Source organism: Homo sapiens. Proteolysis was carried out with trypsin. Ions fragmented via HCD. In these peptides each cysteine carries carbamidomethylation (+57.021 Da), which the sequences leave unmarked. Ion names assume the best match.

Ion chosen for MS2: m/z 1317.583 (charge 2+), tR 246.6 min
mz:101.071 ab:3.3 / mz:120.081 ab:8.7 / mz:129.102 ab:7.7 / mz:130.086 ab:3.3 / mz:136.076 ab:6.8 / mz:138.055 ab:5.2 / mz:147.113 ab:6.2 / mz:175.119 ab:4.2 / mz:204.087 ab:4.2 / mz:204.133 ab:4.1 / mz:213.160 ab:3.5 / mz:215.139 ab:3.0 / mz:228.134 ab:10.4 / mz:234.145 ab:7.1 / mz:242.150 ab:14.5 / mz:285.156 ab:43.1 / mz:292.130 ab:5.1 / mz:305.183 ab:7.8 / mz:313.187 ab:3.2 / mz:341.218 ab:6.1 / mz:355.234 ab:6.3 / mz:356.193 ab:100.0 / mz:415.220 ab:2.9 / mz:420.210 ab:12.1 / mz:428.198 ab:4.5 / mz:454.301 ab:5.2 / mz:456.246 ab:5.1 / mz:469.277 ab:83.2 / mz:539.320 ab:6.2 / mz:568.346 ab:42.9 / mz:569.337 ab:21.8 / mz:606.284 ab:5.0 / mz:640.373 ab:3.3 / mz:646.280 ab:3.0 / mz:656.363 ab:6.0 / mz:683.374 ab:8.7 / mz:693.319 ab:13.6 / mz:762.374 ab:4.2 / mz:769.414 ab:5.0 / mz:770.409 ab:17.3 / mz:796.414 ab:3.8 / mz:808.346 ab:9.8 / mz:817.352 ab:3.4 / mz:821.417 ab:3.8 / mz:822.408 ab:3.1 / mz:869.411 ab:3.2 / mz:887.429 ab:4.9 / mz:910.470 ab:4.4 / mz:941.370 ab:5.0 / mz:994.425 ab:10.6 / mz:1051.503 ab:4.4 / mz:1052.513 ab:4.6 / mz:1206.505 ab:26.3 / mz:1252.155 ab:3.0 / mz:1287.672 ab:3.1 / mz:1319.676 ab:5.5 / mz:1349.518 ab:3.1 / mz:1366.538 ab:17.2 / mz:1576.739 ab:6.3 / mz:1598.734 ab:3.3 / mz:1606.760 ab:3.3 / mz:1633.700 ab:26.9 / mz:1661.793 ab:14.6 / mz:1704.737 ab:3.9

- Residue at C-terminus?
  Lysine (K).

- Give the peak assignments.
  147.113 -> y1; 234.145 -> y2; 305.183 -> y3; 420.210 -> y4; 606.284 -> y5; 693.319 -> y6; 808.346 -> y7; 994.425 -> y8; 1206.505 -> y10; 1366.538 -> y11; 1633.700 -> y14; 817.352 -> y14++; 1704.737 -> y15; 228.134 -> b2; 285.156 -> b3; 356.193 -> b4; 469.277 -> b5; 568.346 -> b6; 683.374 -> b7; 770.409 -> b8; 129.102 -> y1-H2O; 130.086 -> y1-NH3; 1349.518 -> y11-NH3; 213.160 -> int. LV; 242.150 -> int. LGA; 341.218 -> int. GALV; 355.234 -> int. LGAL; 415.220 -> int. LVDS; 428.198 -> int. PGLC

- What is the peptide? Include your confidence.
  (carb)-ALGALVDSCAPGLCPDWDSWDASK (confident)

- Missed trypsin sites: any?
  There are none.

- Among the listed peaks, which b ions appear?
  b2, b3, b4, b5, b6, b7 and b8.

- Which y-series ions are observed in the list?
  y1, y2, y3, y4, y5, y6, y7, y8, y10, y11, y14 and y15.

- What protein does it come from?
  Filamin-A (FLNA, P21333), residues 197 to 220.